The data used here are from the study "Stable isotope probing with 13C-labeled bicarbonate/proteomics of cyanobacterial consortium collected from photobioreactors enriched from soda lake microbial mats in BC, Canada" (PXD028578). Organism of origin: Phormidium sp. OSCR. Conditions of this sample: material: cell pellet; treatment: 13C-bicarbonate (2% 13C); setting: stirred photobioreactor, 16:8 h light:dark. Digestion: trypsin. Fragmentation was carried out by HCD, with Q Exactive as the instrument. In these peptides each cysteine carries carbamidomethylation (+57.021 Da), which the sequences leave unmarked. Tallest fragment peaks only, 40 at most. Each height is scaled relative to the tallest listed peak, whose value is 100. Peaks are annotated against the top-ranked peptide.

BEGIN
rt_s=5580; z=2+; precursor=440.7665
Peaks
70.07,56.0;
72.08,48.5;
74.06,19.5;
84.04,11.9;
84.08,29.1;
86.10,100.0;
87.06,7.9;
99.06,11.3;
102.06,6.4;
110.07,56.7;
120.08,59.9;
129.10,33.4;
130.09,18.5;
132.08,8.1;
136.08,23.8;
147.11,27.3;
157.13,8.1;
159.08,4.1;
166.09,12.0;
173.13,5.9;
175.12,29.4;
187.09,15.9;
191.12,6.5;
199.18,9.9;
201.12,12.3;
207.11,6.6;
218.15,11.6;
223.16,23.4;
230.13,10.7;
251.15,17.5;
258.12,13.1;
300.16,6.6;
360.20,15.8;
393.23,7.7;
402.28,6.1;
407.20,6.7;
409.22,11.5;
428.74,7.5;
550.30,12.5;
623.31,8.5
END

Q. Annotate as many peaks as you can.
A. {"147.11": "y1", "218.15": "y2", "402.28": "y4", "251.15": "b2", "550.30": "b5", "129.10": "y1-H2O", "130.09": "y1-NH3", "201.12": "y2-NH3", "223.16": "a2", "300.16": "LDA internal", "84.08": "imm. K-NH3", "86.10": "imm. L/I", "110.07": "imm. H"}

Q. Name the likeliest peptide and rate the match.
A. HLLDALAK
Match confidence: confident

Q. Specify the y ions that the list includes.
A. y1, y2 and y4.